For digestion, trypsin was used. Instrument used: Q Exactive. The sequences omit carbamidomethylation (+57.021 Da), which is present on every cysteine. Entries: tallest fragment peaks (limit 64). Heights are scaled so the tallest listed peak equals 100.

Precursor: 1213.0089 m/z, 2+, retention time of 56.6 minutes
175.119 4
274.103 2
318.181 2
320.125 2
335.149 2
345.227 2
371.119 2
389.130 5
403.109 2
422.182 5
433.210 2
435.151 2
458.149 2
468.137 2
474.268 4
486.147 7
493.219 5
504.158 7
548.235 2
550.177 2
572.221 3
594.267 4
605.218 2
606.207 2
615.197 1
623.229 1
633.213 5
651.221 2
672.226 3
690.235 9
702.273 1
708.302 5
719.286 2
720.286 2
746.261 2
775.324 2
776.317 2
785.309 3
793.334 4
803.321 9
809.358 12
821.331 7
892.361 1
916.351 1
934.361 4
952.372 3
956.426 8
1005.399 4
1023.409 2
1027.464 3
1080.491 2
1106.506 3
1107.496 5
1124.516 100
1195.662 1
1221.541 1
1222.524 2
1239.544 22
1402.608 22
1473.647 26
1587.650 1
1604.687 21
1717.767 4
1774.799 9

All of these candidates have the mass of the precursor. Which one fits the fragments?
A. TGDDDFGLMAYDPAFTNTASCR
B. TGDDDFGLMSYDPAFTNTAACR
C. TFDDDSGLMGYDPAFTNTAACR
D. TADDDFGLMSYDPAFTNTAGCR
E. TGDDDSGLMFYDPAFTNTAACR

Option A.

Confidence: very strong, 99%
Annotated peaks:
- y1+, 175.119
- b3+, 274.103
- int. FGL, 318.181
- int. DFG, 320.125
- y2+, 335.149
- b4-H2O+, 371.119
- b4+, 389.130
- int. GDDD, 403.109
- y3+, 422.182
- int. DFGL, 433.210
- int. DDFG, 435.151
- b5-H2O+, 486.147
- y4+, 493.219
- b5+, 504.158
- y5+, 594.267
- a6+, 623.229
- b6-H2O+, 633.213
- b6+, 651.221
- b7-H2O+, 690.235
- a8+, 793.334
- b8-H2O+, 803.321
- y7+, 809.358
- b8+, 821.331
- b9-H2O+, 934.361
- b9+, 952.372
- y8+, 956.426
- b10-H2O+, 1005.399
- b10+, 1023.409
- y9+, 1027.464
- y10-H2O+, 1106.506
- y10-NH3+, 1107.496
- y10+, 1124.516
- y11-H2O+, 1221.541
- y11-NH3+, 1222.524
- y11+, 1239.544
- y12+, 1402.608
- y13+, 1473.647
- y14-NH3+, 1587.650
- y14+, 1604.687
- y15+, 1717.767
- y16+, 1774.799